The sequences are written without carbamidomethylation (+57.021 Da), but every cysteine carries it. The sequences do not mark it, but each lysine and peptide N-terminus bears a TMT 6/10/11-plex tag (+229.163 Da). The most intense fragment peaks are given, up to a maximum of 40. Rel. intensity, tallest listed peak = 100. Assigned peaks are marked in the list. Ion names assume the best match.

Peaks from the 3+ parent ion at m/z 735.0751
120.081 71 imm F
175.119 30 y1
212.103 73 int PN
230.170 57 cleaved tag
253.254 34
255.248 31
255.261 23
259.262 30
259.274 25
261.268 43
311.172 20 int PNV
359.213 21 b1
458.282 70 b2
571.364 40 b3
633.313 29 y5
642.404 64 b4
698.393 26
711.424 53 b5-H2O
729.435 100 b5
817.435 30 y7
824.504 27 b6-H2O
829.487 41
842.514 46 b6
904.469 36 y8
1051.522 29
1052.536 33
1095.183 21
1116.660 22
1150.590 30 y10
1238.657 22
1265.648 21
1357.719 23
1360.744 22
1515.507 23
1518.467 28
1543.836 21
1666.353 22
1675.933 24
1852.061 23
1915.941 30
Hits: {"EVLASLPNVFSALCLNAR": 0.99}
Calculated monoisotopic mass: 2202.2034 Da; Error: +0.0 ppm; Intensity explained: 56%; Backbone bonds with an ion: 11 of 17; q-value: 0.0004; Source protein: E3 ubiquitin-protein ligase HUWE1 (MGAL_10B058464, A0A8B6D2Q9); Location: 628-645; Taxon: Mytilus galloprovincialis

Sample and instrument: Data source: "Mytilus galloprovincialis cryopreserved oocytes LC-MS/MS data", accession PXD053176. The specimen is from Mytilus galloprovincialis. Sample conditions: material: oocytes; multiplexed conditions: seawater control, DMSO 1.5 M, ethylene glycol 1.5 M, each cryoprotectant with flash freezing or monitored slow freezing; fraction: 8. The proteins underwent trypsin digestion. Instrument for these spectra: LTQ Orbitrap Elite.